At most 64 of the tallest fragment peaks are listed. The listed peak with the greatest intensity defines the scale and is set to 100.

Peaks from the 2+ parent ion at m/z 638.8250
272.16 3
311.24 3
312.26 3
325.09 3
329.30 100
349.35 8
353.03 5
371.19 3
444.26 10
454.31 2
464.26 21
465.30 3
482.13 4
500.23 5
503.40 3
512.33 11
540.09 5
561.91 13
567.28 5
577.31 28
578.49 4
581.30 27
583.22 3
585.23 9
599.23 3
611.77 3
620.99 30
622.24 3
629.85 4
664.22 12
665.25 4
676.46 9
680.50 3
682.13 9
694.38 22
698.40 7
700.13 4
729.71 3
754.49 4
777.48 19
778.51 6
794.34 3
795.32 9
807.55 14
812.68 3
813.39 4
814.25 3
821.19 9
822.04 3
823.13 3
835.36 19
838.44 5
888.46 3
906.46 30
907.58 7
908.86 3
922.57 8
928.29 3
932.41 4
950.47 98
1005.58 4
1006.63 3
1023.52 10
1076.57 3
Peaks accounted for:
- 272.16: b3
- 349.35: y3
- 371.19: b4
- 464.26: y4
- 465.30: y4 isotope
- 500.23: b5
- 503.40: y9++
- 577.31: y5
- 578.49: y5 isotope
- 629.85: precursor-H2O++
- 676.46: y6
- 777.48: y7
- 778.51: y7 isotope
- 888.46: y8-H2O
- 906.46: y8
- 907.58: y8 isotope
- 1005.58: y9
- 1076.57: y10
Sequence: EAAVETVLDSSR [0.99]
Backbone bonds with an ion: 8 of 11
Source protein: Os10g0476000 protein (Os10g0476000, A3C5P8)
Position in protein: 85-96
Residues the ladder does not order: E1-A2, S10-R12

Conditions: The specimen is from Oryza sativa. Conditions of this sample: material: undifferentiated cultured cells; extract: tryptic digest. Protein cleavage by trypsin. What were the spectra measured on? LTQ Orbitrap. Expect fragment mass errors of up to 0.5 m/z.